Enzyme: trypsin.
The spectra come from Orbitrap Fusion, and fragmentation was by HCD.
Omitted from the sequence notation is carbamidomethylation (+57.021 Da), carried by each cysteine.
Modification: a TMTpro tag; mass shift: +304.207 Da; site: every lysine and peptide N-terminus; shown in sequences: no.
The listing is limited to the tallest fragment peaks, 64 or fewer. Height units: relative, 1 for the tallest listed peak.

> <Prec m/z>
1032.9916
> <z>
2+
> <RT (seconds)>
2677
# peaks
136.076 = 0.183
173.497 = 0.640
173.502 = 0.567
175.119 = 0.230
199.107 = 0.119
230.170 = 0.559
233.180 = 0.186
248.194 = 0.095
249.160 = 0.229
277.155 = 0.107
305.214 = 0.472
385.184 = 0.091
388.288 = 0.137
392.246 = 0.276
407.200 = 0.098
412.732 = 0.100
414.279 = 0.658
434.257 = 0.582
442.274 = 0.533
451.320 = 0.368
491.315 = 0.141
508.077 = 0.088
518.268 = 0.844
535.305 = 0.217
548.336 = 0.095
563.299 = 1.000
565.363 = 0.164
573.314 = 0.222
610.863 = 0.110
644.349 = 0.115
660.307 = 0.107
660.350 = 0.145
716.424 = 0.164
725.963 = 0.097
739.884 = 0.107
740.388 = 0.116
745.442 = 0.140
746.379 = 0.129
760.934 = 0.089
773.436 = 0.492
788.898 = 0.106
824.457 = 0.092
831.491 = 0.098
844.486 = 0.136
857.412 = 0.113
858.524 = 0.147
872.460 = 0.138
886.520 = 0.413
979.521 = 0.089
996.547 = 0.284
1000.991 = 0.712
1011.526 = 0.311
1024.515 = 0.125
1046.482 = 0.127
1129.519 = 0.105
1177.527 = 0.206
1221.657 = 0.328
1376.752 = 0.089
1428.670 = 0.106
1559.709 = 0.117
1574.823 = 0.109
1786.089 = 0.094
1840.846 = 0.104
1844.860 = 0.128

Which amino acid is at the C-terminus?
R (arginine).

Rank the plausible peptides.
1. HMALDM(ox)GNEIDTQNR (prob. 85%)
2. HM(ox)ALDMGNEIDTQNR (prob. 10%)

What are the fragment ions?
y1 = 175.119; whole tag = 305.214; a1 = 414.279; b1 = 442.274; y4 = 518.268; b2 = 573.314; b3 = 644.349; b9²⁺ = 660.307; y6 = 746.379; y7-H2O = 857.412; b5 = 872.460; precursor-CH4SO²⁺ = 1000.991; y9 = 1046.482; y10-CH4SO = 1129.519; y13-CH4SO = 1428.670; y14-CH4SO = 1559.709